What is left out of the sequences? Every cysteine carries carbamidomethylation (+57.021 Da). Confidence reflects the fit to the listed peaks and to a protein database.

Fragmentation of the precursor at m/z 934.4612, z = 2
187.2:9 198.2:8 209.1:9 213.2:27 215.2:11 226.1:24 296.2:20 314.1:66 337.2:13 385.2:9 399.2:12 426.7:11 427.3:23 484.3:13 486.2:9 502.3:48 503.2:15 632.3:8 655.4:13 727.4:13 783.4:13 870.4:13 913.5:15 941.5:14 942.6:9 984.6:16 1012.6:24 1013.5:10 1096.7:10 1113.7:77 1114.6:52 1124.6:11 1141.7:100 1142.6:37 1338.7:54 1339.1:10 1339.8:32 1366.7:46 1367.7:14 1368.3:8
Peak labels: [(502.3, "y5"), (727.4, "y7"), (385.2, "b3"), (655.4, "b6"), (783.4, "b7"), (870.4, "b8"), (941.5, "b9"), (1012.6, "b10"), (1141.7, "b11"), (1366.7, "b13"), (484.3, "y5-H2O"), (1124.6, "b11-NH3"), (913.5, "a9"), (1338.7, "a13 or y14-NH3"), (503.2, "y5 iso1"), (942.6, "b9 iso1"), (1013.5, "b10 iso1"), (1142.6, "b11 iso1"), (1367.7, "b13 iso1")]
Interpretation: RVEQAAQSAAEPQPDTLG - fairly high
Modified residues: none
Molecular formula: C77H126N24O30
Monoisotopic mass: 1866.9072 Da
Precursor mass error: +0.4 ppm
Bond coverage: 8 of 17
Protein match: Ribosomal protein S1 homologue (S1, Q70DX8)
Position in protein: 409-426
Termini: one end was not made by the enzyme

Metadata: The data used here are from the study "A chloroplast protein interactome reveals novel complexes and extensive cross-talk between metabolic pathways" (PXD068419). Species: Chlamydomonas reinhardtii. Affinity purification-mass spectrometry of Venus-3xFLAG-tagged chloroplast proteins in Chlamydomonas reinhardtii was used to map chloroplast protein-protein interactions. Each tagged bait line was purified twice from independently grown cultures, and co-purifying proteins were identified by LC-MS/MS. Digestion: trypsin. The peptides were measured on Orbitrap Fusion Lumos. Low-resolution MS/MS; allow 0.5 m/z on fragment masses.